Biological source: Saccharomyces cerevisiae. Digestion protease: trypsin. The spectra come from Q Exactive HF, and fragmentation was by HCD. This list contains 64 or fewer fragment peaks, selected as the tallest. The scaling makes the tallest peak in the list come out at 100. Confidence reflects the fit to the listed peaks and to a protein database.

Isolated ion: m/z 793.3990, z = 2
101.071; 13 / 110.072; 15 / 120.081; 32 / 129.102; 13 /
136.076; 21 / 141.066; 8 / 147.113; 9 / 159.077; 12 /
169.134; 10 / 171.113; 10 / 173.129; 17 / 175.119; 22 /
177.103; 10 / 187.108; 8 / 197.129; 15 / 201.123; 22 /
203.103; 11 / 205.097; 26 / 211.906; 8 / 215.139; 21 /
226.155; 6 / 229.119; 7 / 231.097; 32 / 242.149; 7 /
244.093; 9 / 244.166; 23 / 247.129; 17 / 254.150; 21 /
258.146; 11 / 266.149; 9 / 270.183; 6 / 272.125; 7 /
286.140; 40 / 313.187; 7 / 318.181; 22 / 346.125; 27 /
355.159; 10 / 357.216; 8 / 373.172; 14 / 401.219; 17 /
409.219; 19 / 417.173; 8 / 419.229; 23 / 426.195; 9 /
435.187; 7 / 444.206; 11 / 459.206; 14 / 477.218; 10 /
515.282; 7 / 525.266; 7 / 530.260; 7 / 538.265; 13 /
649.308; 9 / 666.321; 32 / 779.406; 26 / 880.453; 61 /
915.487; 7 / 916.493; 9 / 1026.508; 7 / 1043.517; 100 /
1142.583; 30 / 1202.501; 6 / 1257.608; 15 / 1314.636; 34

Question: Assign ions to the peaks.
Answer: 1043.517 is y8, 880.453 is y7, 286.140 is internal LGD, 1314.636 is y11, 666.321 is y5, 120.081 is immonium F, 1142.583 is y9, 779.406 is y6, 244.166 is a3, 175.119 is y1, 201.123 is internal SL, 136.076 is immonium Y, 215.139 is internal TI, 254.150 is b3-H2O, 409.219 is y3, 173.129 is internal SL-CO, 1257.608 is y10, 197.129 is internal TI-H2O, 373.172 is internal SLGD, 538.265 is y4, 101.071 is immonium Q, 159.077 is b2, 444.206 is b5, 258.146 is internal SLG, 171.113 is internal LG, 649.308 is y11-NH3++, 426.195 is b5-H2O, 141.066 is b2-H2O, 272.125 is internal GDV, 242.149 is internal IQ, 525.266 is b6-H2O, 435.187 is internal GDVY

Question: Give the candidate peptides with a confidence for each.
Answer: ASLGDVYTIQESFR (prob. 99%)

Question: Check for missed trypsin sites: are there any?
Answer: Missed sites: 0.

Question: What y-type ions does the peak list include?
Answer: y1, y3, y4, y5, y6, y7, y8, y9, y10 and y11.

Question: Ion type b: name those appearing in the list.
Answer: b2 and b5.